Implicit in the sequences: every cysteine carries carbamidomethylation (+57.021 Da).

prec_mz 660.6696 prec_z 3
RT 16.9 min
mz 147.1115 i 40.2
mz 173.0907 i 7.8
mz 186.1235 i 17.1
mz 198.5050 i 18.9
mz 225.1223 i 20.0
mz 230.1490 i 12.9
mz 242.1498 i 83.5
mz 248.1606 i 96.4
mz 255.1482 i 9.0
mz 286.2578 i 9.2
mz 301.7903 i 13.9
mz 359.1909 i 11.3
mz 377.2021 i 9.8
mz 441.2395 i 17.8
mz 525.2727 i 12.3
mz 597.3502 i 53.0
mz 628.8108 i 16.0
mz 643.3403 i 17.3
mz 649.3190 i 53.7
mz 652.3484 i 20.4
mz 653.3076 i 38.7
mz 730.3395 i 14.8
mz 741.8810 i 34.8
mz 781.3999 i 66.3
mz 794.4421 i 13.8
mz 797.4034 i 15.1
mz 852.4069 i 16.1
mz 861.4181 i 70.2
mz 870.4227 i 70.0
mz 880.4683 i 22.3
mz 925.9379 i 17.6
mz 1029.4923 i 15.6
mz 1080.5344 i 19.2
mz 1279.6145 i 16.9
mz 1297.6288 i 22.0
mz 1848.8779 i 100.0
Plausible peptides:
1) LQEQGKSEAEVKEFETK - good
Modified residues: none; Elemental formula: C85H138N22O32; Calculated monoisotopic mass: 1978.9848 Da; Intensity explained: 56%; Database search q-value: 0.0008; Protein: Translationally-controlled tumor protein homolog (SMACR_08885, A0A8S9A393); Protein's organism: Sordaria macrospora; Stretches of unproven order: L1-Q2, E3-E8, A9-E10, E13-F14
Ion assignments: 147.1115 = y_1, 248.1606 = y_2, 377.2021 = y_3, 653.3076 = y_5, 781.3999 = y_6, 880.4683 = y_7, 1080.5344 = y_9, 242.1498 = b_2, 230.1490 = y_2-H2O, 359.1909 = y_3-H2O, 861.4181 = y_15-NH3 2+, 1848.8779 = y_16-H2O, 225.1223 = b_2-NH3, 186.1235 = internal-GK

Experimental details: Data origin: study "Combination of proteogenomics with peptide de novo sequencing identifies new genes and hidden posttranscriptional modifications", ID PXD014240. Sample organism: Sordaria macrospora. Protease used: trypsin.